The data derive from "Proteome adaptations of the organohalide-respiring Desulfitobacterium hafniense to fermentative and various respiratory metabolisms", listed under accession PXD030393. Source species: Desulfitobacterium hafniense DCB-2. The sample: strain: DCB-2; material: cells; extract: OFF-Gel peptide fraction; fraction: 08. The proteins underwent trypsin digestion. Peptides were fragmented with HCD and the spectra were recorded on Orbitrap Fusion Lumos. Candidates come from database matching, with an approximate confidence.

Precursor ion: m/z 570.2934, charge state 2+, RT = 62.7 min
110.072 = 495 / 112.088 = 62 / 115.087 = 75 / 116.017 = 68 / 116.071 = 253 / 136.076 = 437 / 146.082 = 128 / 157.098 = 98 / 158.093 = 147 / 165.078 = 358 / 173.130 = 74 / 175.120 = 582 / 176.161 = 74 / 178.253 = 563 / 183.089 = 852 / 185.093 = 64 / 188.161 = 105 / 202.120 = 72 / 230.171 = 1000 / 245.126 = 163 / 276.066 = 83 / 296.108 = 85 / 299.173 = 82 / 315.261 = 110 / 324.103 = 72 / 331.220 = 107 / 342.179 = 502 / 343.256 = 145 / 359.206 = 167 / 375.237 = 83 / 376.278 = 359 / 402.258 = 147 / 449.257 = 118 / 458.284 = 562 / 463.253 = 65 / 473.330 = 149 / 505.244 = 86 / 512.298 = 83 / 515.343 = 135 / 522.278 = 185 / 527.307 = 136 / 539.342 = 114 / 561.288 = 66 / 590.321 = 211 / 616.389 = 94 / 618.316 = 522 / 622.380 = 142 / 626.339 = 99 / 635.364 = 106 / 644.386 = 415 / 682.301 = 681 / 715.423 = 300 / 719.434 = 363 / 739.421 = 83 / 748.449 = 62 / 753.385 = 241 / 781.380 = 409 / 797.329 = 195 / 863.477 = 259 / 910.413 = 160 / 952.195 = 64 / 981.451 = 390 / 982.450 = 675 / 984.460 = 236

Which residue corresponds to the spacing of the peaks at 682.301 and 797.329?
Observed difference: 115.028. Matching residue: aspartate (D). Residue mass: 115.027.

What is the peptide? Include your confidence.
[TMT6plex]-LDC[Carbamidomethyl]YPSR
How sure: probable

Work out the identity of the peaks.
| m/z | ion |
|---|---|
| 230.171 | tag ion |
| 682.301 | y5 |
| 175.120 | y1 |
| 458.284 | b2 |
| 618.316 | b3 |
| 342.179 | y3-NH3 |
| 136.076 | imm. Y |
| 781.380 | b4 |
| 753.385 | a4 |
| 590.321 | a3 |
| 797.329 | y6 |
| 359.206 | y3 |
| 245.126 | y2-NH3 |
| 158.093 | y1-NH3 |
| 343.256 | b1 |
| 315.261 | a1 |
| 505.244 | y4-NH3 |
| 561.288 | precursor-H2O(2+) |
| 112.088 | imm. R-NH3 |

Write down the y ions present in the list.
y1, y3, y5 and y6.

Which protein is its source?
ABC transporter related (Dhaf_4548, B8FWQ1), residues 142 to 148.